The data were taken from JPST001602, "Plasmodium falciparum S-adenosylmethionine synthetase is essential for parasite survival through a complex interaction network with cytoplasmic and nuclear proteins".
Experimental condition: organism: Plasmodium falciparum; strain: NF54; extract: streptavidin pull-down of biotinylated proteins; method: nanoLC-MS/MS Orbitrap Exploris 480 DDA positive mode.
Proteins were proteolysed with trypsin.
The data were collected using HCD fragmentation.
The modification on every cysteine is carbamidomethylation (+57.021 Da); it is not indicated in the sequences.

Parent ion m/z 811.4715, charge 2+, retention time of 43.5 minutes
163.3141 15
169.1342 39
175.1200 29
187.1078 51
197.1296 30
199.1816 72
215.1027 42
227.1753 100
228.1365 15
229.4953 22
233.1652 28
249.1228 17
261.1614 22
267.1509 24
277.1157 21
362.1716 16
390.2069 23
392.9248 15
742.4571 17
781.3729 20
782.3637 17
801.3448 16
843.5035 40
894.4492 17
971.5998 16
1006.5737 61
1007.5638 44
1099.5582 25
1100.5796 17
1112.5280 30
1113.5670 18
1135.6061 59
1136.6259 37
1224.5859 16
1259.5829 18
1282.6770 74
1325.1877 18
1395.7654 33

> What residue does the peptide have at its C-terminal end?
R (arginine).

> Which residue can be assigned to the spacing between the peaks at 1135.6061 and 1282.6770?
Observed difference: 147.0709. Matching residue: phenylalanine (F). Residue mass: 147.0684.

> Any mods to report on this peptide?
The answer is no.

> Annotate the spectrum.
y1	175.1200
a2	199.1816
b2	227.1753
int. NL	228.1365
int. IF-CO	233.1652
int. FE-CO	249.1228
int. IF	261.1614
int. FE	277.1157
y6	742.4571
y7	843.5035
y8	1006.5737
y9	1135.6061
y10	1282.6770
y11	1395.7654

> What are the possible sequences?
LLIFEYTNNLIIR
ID confidence: 0.99

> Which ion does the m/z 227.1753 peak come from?
The signal at m/z 227.1753 corresponds to b2, namely the first 2 residues (LL), charge 1+.

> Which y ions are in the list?
y1, y6, y7, y8, y9, y10 and y11.

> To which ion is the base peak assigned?
m/z 227.1753 is identified as b2, representing the first 2 residues (LL), charge 1+.

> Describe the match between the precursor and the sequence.
Theoretical m/z 811.4692; mass error +2.8 ppm.